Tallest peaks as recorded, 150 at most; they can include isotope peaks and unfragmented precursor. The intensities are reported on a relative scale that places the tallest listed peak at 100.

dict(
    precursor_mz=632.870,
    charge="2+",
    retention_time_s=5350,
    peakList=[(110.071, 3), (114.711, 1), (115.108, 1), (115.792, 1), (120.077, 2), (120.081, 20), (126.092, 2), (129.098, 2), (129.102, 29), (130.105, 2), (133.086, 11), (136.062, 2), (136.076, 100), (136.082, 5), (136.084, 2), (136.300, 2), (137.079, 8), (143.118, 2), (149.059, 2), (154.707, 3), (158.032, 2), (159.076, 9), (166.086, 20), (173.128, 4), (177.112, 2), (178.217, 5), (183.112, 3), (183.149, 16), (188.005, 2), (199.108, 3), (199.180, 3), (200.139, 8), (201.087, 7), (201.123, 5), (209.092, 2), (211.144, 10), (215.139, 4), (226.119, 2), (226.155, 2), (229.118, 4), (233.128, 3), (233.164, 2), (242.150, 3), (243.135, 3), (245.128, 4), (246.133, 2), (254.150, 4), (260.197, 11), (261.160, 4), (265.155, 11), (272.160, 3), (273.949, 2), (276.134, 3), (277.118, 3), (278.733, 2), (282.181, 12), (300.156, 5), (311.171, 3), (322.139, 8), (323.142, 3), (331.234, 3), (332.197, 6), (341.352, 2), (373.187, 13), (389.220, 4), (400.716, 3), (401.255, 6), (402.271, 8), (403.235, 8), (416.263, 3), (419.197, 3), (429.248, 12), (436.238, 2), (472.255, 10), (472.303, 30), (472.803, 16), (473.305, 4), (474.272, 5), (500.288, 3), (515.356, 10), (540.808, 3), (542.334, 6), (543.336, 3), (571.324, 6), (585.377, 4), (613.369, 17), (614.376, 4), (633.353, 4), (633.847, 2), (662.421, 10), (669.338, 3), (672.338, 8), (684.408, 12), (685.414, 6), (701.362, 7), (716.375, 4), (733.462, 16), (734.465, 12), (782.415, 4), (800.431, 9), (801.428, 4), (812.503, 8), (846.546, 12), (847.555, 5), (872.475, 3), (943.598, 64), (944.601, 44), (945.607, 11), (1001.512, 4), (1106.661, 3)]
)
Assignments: 260.197 (y2 +KI), 331.234 (y3 +A), 402.271 (y4 +A), 515.356 (y5 +I), 662.421 (y6 +F), 733.462 (y7 +A), 846.546 (y8 +L), 943.598 (y9 +P), 472.303 (y9^2), 1106.661 (y10 +Y), 159.076 (b2 +TG), 322.139 (b3 +Y), 419.197 (b4 +P), 183.149 (int PL-CO), 200.139 (int AK), 211.144 (int PL), 233.164 (int FI-CO), 261.160 (int FI), 282.181 (int PLA), 332.197 (int LAF), 403.235 (int AFIA), 429.248 (int PLAF), 542.334 (int PLAFI), 613.369 (int PLAFIA), 120.081 (imm(F)), 136.076 (imm(Y)), 323.142 (b3 M+1), 472.803 (y9^2 M+1), 473.305 (y9^2 M+2), 543.336 (int PLAFI M+1), 614.376 (int PLAFIA M+1), 734.465 (y7 M+1), 847.555 (y8 M+1), 944.601 (y9 M+1), 945.607 (y9 M+2)
Best match: TGYPLAFIAAKI
P(correct): 0.99
Molecular formula: C62H97N13O15 | Theoretical neutral mass: 1263.7227 Da | Cleavages seen: 9 of 11 | Species: Homo sapiens | Precursor neutral mass: 1263.725 Da

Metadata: The material is from Homo sapiens. The sample: extract: HLA-I bound peptides (immunoprecipitation). The peptides were analyzed without enzymatic digestion. The spectra come from Orbitrap Fusion Lumos, and fragmentation was by HCD.